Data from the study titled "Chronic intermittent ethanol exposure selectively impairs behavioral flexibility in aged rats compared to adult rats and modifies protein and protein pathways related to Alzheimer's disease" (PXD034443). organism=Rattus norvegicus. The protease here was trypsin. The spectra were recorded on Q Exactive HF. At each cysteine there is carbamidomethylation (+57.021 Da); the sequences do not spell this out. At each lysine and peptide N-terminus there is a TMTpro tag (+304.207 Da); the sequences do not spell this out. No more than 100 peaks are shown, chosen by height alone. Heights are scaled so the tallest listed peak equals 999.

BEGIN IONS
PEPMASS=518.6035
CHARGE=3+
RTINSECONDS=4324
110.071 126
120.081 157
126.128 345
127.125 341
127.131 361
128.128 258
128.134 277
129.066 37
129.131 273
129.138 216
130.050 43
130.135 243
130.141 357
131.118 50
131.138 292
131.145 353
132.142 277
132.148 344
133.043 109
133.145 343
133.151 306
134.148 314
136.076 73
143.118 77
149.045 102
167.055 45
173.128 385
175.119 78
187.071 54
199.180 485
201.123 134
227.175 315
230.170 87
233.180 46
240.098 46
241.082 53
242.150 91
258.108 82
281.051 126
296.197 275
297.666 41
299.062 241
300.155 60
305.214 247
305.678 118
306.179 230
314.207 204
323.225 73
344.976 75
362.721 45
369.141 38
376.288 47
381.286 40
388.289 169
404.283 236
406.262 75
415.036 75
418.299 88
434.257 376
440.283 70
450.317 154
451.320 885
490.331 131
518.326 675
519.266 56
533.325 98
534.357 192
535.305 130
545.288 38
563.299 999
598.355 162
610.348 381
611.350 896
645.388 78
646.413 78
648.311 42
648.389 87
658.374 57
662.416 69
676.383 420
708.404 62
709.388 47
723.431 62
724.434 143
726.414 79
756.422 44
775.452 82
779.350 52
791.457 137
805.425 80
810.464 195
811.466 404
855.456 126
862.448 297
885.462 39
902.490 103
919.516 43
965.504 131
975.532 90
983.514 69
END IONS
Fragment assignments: 175.12 is y1 +R, 648.31 is y5, 779.35 is y6 +M, 434.26 is b1 +E, 533.33 is b2 +V, 646.41 is b3 +L, 775.45 is b4 +E, 406.26 is a1, 305.21 is intact tag, 126.13 is reporter ion, 127.13 is reporter ion, 127.13 is reporter ion, 128.13 is reporter ion, 128.13 is reporter ion, 129.13 is reporter ion, 129.14 is reporter ion, 130.14 is reporter ion, 130.14 is reporter ion, 131.14 is reporter ion, 131.15 is reporter ion, 132.14 is reporter ion, 132.15 is reporter ion, 133.15 is reporter ion, 133.15 is reporter ion, 134.15 is reporter ion
Potential peptides:
1) EVLEMESAWR - probable, 90%
Mods: only the fixed ones | Molecular formula: C62[13C]7H109N15[15N]2O21S | Calculated monoisotopic mass: 1552.7880 Da | Matched intensity: 33% | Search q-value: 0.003 | Precursor neutral mass: 1552.789 Da